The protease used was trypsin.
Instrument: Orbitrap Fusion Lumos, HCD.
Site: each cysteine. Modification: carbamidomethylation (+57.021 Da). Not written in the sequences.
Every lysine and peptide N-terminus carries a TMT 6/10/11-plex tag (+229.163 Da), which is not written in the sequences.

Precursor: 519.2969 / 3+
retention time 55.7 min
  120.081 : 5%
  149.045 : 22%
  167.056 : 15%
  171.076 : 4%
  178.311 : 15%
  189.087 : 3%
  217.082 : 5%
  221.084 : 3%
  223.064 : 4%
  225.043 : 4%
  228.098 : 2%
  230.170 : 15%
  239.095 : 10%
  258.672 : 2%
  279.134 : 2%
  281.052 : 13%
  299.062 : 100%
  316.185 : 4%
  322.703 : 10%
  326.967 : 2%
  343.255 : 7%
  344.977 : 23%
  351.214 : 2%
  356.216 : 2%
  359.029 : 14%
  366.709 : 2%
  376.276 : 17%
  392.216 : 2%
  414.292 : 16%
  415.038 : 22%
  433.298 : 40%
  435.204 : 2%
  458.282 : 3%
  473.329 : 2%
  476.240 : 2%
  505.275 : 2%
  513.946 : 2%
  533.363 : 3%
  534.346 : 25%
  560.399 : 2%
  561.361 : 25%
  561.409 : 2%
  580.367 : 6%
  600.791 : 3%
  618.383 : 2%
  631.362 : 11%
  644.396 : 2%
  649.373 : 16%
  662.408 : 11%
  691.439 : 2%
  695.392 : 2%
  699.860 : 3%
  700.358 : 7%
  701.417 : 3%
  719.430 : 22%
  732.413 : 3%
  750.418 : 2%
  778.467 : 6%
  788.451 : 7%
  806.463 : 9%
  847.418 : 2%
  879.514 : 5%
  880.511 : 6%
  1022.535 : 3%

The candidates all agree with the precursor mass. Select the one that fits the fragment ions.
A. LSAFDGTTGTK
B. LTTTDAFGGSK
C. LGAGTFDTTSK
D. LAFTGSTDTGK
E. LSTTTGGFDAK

D

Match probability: 99%
Peak annotations: imm. F (120.08), whole tag (230.17), y3-H2O++ (258.67), y4-H2O++ (316.19), b1 (343.26), y5-H2O++ (366.71), y1 (376.28), b2 (414.29), y2 (433.30), a3 (533.36), y3 (534.35), b3 (561.36), y4-H2O (631.36), b4-H2O (644.40), y4 (649.37), b4 (662.41), a5 (691.44), b5-H2O (701.42), b5 (719.43), y5-H2O (732.41), y5 (750.42), a6 (778.47), b6-H2O (788.45), b6 (806.46), b8 (1022.54)